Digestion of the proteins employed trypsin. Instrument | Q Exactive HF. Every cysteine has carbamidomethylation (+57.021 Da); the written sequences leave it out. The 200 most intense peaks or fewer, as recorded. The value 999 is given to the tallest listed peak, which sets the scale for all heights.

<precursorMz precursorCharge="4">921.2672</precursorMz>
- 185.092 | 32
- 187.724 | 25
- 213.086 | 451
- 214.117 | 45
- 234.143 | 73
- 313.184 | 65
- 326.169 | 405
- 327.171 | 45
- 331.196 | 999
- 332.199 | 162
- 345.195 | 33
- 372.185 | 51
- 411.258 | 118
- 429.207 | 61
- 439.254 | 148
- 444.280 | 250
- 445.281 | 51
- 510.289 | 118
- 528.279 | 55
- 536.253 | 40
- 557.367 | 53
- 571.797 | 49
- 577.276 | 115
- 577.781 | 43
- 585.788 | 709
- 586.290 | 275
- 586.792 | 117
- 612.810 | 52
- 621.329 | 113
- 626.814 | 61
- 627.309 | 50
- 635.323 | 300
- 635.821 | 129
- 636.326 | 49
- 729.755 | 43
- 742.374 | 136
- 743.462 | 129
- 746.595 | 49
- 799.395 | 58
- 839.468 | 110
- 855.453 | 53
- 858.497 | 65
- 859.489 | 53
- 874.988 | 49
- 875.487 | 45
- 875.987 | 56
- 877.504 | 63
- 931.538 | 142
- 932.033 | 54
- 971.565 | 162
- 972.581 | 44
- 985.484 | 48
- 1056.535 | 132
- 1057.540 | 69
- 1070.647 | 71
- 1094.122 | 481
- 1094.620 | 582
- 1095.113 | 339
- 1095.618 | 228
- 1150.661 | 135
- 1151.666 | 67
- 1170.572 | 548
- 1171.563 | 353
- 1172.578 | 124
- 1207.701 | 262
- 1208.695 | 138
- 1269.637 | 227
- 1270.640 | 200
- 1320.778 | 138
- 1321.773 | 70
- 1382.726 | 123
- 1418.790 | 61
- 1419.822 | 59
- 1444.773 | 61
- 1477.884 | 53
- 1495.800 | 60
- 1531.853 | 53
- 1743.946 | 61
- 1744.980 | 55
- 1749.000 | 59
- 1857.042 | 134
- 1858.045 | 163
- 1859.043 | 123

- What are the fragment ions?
  234.14 (y2 +SK); 331.20 (y3 +P); 444.28 (y4 +I); 557.37 (y5 +I); 743.46 (y7 +SV); 858.50 (y8 +D); 971.57 (y9 +I); 1070.65 (y10 +V); 1207.70 (y11 +H); 1320.78 (y12 +I); 839.47 (y16++); 1749.00 (y17 +A); 874.99 (y17++); 931.54 (y18++ +L); 1094.12 (y21++ +PDI); 729.76 (y21+++); 1150.66 (y22++ +I); 372.19 (b4); 429.21 (b5 +G); 528.28 (b6 +V); 985.48 (b10); 1056.54 (b11 +A); 1170.57 (b12 +N); 585.79 (b12++); 1269.64 (b13 +V); 635.32 (b13++); 1382.73 (b14 +I); 1495.80 (b15 +I); 313.18 (y3-H2O); 577.28 (b12-NH3++); 626.81 (b13-NH3++); 185.09 (internal PS); 213.09 (internal PD); 214.12 (internal NV); 326.17 (internal IPD); 411.26 (internal IIPS); 439.25 (internal IIPD); 510.29 (internal PDILA); 327.17 (internal IPD isotope); 332.20 (y3 isotope); 445.28 (y4 isotope); 577.78 (b12-NH3++ isotope); 586.29 (b12++ isotope); 586.79 (b12++ 2nd isotope); 635.82 (b13++ isotope); 636.33 (b13++ 2nd isotope); 875.49 (y17++ isotope); 875.99 (y17++ 2nd isotope); 932.03 (y18++ isotope); 1057.54 (b11 isotope); 1094.62 (y21++ isotope); 1095.11 (y21++ 2nd isotope); 1095.62 (y21++ 3rd isotope); 1208.70 (y11 isotope); 1270.64 (b13 isotope); 1321.77 (y12 isotope)

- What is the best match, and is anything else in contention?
  VSNAGVKVDDANVIIPDILASNGVIHVIDSVIIPSK
Certainty: very high, 99%
Runners-up: none found